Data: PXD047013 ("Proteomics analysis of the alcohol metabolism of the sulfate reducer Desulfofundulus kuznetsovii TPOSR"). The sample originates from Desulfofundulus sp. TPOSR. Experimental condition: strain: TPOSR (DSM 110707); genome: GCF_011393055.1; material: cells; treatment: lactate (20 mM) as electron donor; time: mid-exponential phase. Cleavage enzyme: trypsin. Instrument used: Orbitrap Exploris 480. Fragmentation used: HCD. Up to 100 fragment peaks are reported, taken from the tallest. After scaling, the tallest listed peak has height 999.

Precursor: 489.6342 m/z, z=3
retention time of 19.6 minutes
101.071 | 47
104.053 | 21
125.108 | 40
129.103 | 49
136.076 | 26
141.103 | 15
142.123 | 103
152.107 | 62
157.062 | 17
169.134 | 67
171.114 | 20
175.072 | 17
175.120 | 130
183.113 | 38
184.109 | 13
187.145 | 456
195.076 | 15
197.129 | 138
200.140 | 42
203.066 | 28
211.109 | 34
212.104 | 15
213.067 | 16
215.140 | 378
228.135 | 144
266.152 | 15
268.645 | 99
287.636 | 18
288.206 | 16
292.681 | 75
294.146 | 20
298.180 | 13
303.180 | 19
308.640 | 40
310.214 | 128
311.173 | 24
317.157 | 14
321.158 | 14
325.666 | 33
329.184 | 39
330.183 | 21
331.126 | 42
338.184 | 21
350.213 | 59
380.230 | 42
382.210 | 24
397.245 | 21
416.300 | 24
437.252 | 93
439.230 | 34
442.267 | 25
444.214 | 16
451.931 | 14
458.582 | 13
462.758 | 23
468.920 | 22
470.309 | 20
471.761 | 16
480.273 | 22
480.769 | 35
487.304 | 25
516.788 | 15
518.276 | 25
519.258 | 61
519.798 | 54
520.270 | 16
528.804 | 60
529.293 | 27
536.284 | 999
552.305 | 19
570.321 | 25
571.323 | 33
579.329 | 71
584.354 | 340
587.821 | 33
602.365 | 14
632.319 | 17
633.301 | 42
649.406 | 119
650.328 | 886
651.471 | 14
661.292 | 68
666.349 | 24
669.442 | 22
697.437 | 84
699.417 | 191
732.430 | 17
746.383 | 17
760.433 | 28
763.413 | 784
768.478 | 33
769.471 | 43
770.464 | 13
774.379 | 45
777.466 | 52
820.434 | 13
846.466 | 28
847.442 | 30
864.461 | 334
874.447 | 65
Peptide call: RITVNLAPADLRK
Chance of being right: 0.90
PTMs: none
Formula: C64H115N21O18
Error: +5.4 ppm
Matched intensity: 12%
Cleavages seen: 6 of 12
Observed mass: 1465.881 Da
Peak assignments: 584.354: b5 | 699.417: y6 | 697.437: b6 | 292.681: b5 2+ | 350.213: y6 2+ | 129.103: y1-H2O | 200.140: y3-NH3 2+ | 768.478: b7 | 416.300: y3 | 669.442: a6 | 470.309: b4 | 602.365: y5 | 770.464: y7